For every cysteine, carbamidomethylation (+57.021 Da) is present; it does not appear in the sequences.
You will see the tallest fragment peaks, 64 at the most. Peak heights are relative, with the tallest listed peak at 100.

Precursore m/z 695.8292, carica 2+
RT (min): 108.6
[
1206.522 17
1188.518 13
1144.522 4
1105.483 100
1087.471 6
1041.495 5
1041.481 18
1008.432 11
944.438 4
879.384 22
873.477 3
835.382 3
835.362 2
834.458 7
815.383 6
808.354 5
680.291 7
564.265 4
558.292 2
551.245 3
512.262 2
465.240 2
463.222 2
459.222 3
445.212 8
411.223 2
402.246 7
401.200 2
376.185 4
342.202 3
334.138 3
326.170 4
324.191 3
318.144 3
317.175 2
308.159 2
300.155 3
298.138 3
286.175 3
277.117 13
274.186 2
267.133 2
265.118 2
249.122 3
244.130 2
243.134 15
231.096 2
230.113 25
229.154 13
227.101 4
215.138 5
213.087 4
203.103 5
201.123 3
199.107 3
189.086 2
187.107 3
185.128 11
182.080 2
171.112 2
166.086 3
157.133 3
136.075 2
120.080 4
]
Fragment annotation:
ion	m/z
y4	551.245
y5	680.291
y6	808.354
y7	879.384
y8	1008.432
y9	1105.483
y10	1206.522
b2	185.128
b3	286.175
b5	512.262
y7-CH4SO	815.383
y9-CH4SO	1041.481
y9-H2O	1087.471
y10-H2O	1188.518
a2	157.133
internal TP-CO	171.112
internal TP	199.107
internal PE	227.101
internal PEA	298.138
Rank 1: LATPEAQEEM[+15.9949]QK 0.99
Modified residues: oxidation on M10; Molecular formula: C57H95N15O23S; Calculated monoisotopic mass: 1389.6446 Da; Error: -0.5 ppm; Explained intensity: 55%; Bonds covered: 7 of 11; Specificity: one end was not made by the enzyme

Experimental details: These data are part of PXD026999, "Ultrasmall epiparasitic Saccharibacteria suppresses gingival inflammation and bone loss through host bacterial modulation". Species of origin: Schaalia odontolytica. Conditions of this sample: material: cell wall; medium: brain heart infusion (BHI) broth; time: 24 h growth; extract: mutanolysin-released cell wall proteins. Digested with trypsin. The experiment used Orbitrap Fusion as its mass spectrometer.